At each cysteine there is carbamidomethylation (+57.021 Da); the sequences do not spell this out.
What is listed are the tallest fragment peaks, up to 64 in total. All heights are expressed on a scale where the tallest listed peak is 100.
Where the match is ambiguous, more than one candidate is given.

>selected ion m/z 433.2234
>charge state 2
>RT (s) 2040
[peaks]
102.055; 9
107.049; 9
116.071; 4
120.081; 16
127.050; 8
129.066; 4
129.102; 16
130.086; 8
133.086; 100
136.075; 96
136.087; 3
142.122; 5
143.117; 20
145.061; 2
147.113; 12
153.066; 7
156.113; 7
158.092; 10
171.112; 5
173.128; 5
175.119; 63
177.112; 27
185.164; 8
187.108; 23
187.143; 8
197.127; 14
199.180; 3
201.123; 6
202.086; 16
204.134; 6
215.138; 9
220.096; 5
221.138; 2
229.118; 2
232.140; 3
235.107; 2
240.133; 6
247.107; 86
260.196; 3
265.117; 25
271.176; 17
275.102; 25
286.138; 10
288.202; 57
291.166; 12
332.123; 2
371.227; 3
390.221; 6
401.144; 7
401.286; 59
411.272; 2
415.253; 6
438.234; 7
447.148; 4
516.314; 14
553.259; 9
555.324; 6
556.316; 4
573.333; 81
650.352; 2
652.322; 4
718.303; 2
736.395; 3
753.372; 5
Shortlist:
#1 EYGDILR | 0.98
Modified residues: none
Error: -2.2 ppm
Matched intensity: 49%
Bonds covered: 6 of 6
Precursor neutral mass: 864.432 Da
Matched peaks: 136.075 (imm(Y)); 573.333 (y5); 175.119 (y1); 401.286 (y3); 288.202 (y2); 265.117 (a2); 275.102 (b2-H2O); 271.176 (y2-NH3); 516.314 (y4); 286.138 (int(GDI)); 158.092 (y1-NH3); 102.055 (a1); 555.324 (y5-H2O); 201.123 (int(DI-CO)); 447.148 (b4-H2O); 736.395 (y6); 229.118 (int(DI)); 332.123 (b3-H2O)

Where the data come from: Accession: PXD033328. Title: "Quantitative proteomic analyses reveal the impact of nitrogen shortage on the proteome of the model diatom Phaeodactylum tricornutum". Sample source (organism): Phaeodactylum tricornutum. Sample conditions: strain: Pt1 CCMP2561; material: cells; time: 7 days. Peptides were produced with trypsin as the protease. The spectra come from Q Exactive HF, and fragmentation was by HCD.